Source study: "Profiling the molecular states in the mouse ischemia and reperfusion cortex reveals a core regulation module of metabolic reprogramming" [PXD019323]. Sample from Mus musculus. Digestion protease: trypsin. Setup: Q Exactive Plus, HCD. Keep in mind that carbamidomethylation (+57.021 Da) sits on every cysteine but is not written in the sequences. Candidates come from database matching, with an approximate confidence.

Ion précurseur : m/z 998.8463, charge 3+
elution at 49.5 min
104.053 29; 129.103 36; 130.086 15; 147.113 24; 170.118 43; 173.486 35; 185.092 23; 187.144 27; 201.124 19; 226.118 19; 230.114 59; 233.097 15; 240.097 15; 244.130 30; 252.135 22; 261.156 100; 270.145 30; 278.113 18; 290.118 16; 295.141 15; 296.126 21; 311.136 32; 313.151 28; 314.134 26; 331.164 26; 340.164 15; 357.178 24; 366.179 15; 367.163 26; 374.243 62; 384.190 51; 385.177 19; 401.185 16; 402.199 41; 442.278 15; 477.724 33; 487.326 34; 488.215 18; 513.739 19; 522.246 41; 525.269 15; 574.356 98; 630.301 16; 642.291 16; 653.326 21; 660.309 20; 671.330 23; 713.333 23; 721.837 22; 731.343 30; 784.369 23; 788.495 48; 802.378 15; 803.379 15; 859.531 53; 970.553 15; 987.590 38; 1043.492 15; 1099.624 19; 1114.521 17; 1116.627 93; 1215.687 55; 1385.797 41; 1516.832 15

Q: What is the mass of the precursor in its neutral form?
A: The expression (m/z − 1.00728) × 3 evaluates to 2993.517 Da.

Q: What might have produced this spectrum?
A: QTTAPATMSTAASGTTMGLVEQAK[hydroxyisobutyryl]SLLNK - 90%

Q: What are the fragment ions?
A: {"y2": 261.16, "y5": 574.36, "y9": 1116.63, "y3": 374.24, "b2": 230.11, "y10": 1215.69, "y7": 859.53, "b4-H2O": 384.19, "y6": 788.50, "y12": 1385.80, "b4": 402.20, "y8": 987.59, "y1-H2O": 129.10, "y4": 487.33, "y2-NH3": 244.13, "int TAP": 270.15, "imm M": 104.05, "b3-H2O": 313.15, "b3-NH3": 314.13, "b3": 331.16, "y1": 147.11, "int VEQ": 357.18, "b7": 671.33, "b8-H2O": 784.37, "int TAP-H2O": 252.14, "b7-H2O": 653.33, "b4-NH3": 385.18, "int SL": 201.12, "int PATMS": 488.22, "b12-H2O": 1114.52, "int PATM": 401.19, "int TMG": 290.12, "int TM": 233.10, "y1-NH3": 130.09, "b8 13C": 803.38, "y13": 1516.83, "y8-NH3": 970.55, "b11-H2O": 1043.49, "b8": 802.38}

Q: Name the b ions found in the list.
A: b2, b3, b4, b7 and b8.